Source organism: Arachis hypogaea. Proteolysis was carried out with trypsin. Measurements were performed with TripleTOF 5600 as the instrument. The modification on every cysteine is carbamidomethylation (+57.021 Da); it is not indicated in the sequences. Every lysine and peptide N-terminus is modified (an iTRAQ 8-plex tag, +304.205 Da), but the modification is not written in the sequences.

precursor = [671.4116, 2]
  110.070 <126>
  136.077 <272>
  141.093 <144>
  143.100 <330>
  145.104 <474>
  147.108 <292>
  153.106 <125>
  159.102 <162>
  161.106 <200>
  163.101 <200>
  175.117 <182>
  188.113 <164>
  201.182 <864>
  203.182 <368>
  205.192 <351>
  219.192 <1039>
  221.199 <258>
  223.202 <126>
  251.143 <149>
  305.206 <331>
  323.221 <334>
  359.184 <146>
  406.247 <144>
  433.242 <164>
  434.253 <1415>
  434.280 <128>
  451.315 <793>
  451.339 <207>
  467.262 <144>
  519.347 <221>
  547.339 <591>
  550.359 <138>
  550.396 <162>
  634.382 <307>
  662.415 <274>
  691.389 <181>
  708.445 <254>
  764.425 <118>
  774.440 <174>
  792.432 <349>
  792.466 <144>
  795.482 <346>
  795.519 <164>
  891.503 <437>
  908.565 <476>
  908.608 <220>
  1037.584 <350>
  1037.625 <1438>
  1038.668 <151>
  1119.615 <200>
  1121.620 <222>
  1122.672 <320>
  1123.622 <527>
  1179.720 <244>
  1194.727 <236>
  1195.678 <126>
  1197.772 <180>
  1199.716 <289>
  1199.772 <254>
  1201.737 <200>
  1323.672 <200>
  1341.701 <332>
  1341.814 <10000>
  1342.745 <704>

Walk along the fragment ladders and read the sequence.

Charge 2+ and m/z 671.4116 put the neutral mass of the precursor at 1340.809 Da.

Take water plus a proton (19.018) as the start and read the y series from the C-terminus:
y1 451.315: +432.297 = K(+304.21)
y? 708.445: +257.130 = possibly A + W, or R + T
y? 795.482: +87.037 = S
y? 908.565: +113.083 = L/I
Beyond the last y ion, up to the whole peptide (MH+): 433.25 = E with the terminal +304.21

b ladder (N-terminus first), start = proton (1.007):
b1 434.253: +433.246 = E with the terminal +304.21
b2 547.339: +113.086 = L/I
b4 691.389: +144.050 = possibly G + S
b5 792.432: +101.043 = T
b6 891.503: +99.071 = V
How far from the last b ion to MH+ minus water? 432.30 = K(+304.21)

Between the cleavages of b 691.389 and y 708.445, by the precursor mass: 57.01 = G

The spectrum matches ELSGTVK, whose calculated mass is 1340.812 Da. Caveat: nothing in these steps tells L from I.

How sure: 0.99
Peak annotations:
451.315,y1 +K
708.445,y4 +GTV
795.482,y5 +S
908.565,y6 +L
434.253,b1 +E
547.339,b2 +L
691.389,b4 +SG
792.432,b5 +T
891.503,b6 +V
519.347,a2
1341.814,precursor